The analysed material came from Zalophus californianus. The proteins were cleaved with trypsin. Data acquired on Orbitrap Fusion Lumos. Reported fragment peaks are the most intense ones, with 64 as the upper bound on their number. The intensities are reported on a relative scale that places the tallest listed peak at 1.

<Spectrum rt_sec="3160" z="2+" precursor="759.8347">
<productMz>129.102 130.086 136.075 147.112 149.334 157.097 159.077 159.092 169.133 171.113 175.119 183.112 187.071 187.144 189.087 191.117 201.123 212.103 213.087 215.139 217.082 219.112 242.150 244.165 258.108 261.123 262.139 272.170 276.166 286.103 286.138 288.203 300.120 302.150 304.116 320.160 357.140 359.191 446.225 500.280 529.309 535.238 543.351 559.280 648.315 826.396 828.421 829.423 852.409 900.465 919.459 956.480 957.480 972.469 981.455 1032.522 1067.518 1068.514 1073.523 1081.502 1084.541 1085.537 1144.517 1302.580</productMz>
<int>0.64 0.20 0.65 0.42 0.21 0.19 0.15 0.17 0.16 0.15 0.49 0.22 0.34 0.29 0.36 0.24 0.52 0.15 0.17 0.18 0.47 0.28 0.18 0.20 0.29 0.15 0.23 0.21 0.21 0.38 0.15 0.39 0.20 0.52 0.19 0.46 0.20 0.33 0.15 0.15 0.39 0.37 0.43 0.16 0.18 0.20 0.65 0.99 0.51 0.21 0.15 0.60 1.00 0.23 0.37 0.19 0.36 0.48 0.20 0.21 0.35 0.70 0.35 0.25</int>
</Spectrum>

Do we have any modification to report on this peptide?
No, none.

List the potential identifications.
SESAYEGFLSADDK
Match probability: 0.99
Next best: none in contention

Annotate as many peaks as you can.
147.112 y1
262.139 y2
535.238 y5
648.315 y6
852.409 y8
981.455 y9
1144.517 y10
1302.580 y12
217.082 b2
304.116 b3
129.102 y1-H2O
130.086 y1-NH3
286.103 b3-H2O
357.140 b4-H2O
189.087 a2
136.075 immonium Y

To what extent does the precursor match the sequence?
With a calculated m/z of 759.8334, the error comes to +1.8 ppm.

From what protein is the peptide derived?
Microtubule-associated protein 1B isoform X1 (MAP1B, A0A6J2E0P3), residues 1407 to 1420.